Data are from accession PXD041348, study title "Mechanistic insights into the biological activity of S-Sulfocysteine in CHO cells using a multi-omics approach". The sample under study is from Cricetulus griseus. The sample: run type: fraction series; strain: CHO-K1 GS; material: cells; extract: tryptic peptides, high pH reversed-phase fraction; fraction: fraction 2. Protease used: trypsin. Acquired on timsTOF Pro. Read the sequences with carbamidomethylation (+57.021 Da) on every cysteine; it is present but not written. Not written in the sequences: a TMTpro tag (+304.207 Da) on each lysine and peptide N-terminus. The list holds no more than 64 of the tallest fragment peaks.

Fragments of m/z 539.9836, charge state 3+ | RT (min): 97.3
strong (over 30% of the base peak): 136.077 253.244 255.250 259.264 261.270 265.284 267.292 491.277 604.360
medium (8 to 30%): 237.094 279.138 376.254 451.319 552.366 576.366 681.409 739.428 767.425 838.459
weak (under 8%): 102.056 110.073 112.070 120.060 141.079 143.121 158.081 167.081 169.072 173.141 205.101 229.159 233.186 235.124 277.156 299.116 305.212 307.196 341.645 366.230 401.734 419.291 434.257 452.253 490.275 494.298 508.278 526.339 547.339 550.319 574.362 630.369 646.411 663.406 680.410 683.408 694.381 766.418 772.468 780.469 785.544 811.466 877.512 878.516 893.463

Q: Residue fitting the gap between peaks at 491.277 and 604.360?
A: The peaks are 113.083 apart, matching leucine or isoleucine (L/I) with residue mass 113.084.

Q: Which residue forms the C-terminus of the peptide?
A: K, that is, lysine.

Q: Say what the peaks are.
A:
136.077: Y immonium
604.360: b(3)
491.277: b(2)
767.425: b(4)
838.459: b(5)
552.366: y(2)
451.319: y(1)
739.428: a(4)
681.409: y(3)
576.366: a(3)
376.254: b(1)
305.212: cleaved tag
780.469: y(4)
102.056: E immonium

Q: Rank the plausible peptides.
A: ADLYAVETK
Estimated confidence: 99%

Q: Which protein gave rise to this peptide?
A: Omega-amidase NIT2 (Nit2, A0A9J7GYQ6), residues 286 to 294.

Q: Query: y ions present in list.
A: y1, y2, y3 and y4.